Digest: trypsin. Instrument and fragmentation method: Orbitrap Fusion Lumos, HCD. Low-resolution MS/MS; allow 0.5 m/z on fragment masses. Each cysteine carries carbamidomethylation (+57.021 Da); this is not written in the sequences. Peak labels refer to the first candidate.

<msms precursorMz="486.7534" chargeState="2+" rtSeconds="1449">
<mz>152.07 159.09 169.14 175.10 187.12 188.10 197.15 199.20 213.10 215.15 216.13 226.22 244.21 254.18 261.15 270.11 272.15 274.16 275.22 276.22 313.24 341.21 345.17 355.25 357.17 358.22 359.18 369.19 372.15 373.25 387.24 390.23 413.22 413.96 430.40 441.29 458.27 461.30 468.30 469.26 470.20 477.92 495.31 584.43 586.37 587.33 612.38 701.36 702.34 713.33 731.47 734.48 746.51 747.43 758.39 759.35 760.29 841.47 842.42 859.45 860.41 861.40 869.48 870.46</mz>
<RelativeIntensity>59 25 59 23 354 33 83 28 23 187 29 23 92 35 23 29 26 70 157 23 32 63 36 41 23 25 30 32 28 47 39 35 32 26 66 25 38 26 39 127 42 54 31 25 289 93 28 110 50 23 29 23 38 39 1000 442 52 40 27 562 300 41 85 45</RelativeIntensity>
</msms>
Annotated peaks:
y3+ +GAK: 275.22
y4+ +D: 390.23
y6+ +VP: 586.37
y7+ +D: 701.36
y8+ +G: 758.39
y9+ +T: 859.45
b2+ +LT: 215.15
b3+ +G: 272.15
b4+ +D: 387.24
y4-NH3+: 373.25
y5-H2O+: 469.26
y9-H2O+: 841.47
b2-H2O+: 197.15
b3-H2O+: 254.18
b4-H2O+: 369.19
b5-H2O+: 468.30
a2+: 187.12
a3+: 244.21
a4+: 359.18
a5+: 458.27
y6+ M+1: 587.33
y7+ M+1: 702.34
y8+ M+1: 759.35
y9+ M+1: 860.41
Call: LTGDVPDGAK (prob. 0.99)
Mods: none
Theoretical neutral mass: 971.4924 Da
Error: -0.1 ppm
Intensity explained: 74%
Observed mass: 971.492 Da
Order taken from the database: V5-P6, G8-K10